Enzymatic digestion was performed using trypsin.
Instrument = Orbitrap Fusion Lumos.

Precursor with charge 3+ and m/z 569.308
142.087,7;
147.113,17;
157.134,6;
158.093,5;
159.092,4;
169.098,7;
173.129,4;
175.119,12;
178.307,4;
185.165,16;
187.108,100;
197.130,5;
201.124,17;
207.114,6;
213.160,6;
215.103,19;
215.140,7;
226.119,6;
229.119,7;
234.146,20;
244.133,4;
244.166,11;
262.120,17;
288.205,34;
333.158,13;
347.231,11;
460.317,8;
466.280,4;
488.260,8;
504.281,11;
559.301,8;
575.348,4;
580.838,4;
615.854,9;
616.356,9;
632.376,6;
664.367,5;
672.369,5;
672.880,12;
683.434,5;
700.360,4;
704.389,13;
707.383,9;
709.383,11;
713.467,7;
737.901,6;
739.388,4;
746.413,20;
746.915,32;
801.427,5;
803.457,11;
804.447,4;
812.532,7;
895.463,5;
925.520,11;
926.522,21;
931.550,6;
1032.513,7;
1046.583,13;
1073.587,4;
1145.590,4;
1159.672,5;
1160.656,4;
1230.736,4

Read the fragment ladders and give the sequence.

Neutral precursor mass: 1704.902 Da, from m/z 569.308 at charge 3+.

y series | from C-terminus | start H2O + H+ (19.018):
y1 147.113: +128.095 = K
y2 234.146: +87.033 = S
y3 347.231: +113.085 = L/I
y4 460.317: +113.086 = L/I
y5 575.348: +115.031 = D
y6 704.389: +129.041 = E
y7 803.457: +99.068 = V
y8 931.550: +128.093 = K
y9 1046.583: +115.033 = D
y10 1159.672: +113.089 = L/I
From the final y ion to the whole peptide (MH+): 546.24 = unidentified residues

Putting the steps together: (546.24 Da)LDKVEDLLSK. This is not a full sequence. Mass does not tell L from I, so L stands for either.

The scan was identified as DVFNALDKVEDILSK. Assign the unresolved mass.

546.24: DVFNA, 546.244 by calculation
Total: 1704.893 Da calculated, 1704.902 Da from the precursor.

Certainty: 0.99
Marked peaks:
y1	147.113
y2	234.146
y3	347.231
y4	460.317
y5	575.348
y6	704.389
y7	803.457
y8	931.550
y8^2	466.280
y9	1046.583
y10	1159.672
y11^2	615.854
y12^2	672.880
y13^2	746.413
b2	215.103
y12-NH3^2	664.367
y13-NH3^2	737.901
a2	187.108
internal-LS-CO	173.129
internal-LS	201.124
internal-LD	229.119
internal-DK	244.133
internal-FN	262.120
internal-FNA	333.158
y11^2 isotope	616.356
y13^2 isotope	746.915